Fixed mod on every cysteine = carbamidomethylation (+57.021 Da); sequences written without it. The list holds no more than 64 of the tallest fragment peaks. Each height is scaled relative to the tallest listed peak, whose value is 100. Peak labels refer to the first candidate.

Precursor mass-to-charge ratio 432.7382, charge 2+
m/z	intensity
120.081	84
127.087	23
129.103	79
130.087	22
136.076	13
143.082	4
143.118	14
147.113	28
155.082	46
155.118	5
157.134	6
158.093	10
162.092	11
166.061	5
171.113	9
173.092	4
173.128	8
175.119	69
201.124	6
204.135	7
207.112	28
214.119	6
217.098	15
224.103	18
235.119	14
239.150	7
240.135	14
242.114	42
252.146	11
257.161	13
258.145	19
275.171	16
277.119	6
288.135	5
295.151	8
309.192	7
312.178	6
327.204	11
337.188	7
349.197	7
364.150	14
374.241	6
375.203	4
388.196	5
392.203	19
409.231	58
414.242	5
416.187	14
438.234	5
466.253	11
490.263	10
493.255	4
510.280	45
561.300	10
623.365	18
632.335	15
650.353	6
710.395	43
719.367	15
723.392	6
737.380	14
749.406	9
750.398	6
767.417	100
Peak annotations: a2 at 127.09, b2 at 155.08, y1-NH3 at 158.09, SI-CO internal at 173.13, y1 at 175.12, SI internal at 201.12, a3 at 214.12, b3-H2O at 224.10, PH internal at 235.12, GSI-H2O internal at 240.14, b3 at 242.11, GSI internal at 258.15, y2-NH3 at 295.15, y2 at 312.18, b4-H2O at 337.19, y7-H2O(2+) at 375.20, y3-NH3 at 392.20, y3 at 409.23, b5-H2O at 438.23, y4-NH3 at 493.26, y4 at 510.28, y5 at 623.37, y6 at 710.40, y7-H2O at 749.41, y7 at 767.42
Rank 1: PGSITPHR, 0.99
Mods: none; Molecular formula: C37H61N13O11; Theoretical neutral mass: 863.4613 Da; Error: +0.6 ppm; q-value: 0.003; Residues whose order the peaks leave open: none

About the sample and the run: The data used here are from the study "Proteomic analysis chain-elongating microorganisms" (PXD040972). Sample conditions: organism: Clostridium kluyveri-dominated enrichment culture; material: cell pellet; medium: mineral medium. The protein sample was treated with trypsin for digestion. The fragmentation method was HCD, and the measurements were made on Q Exactive.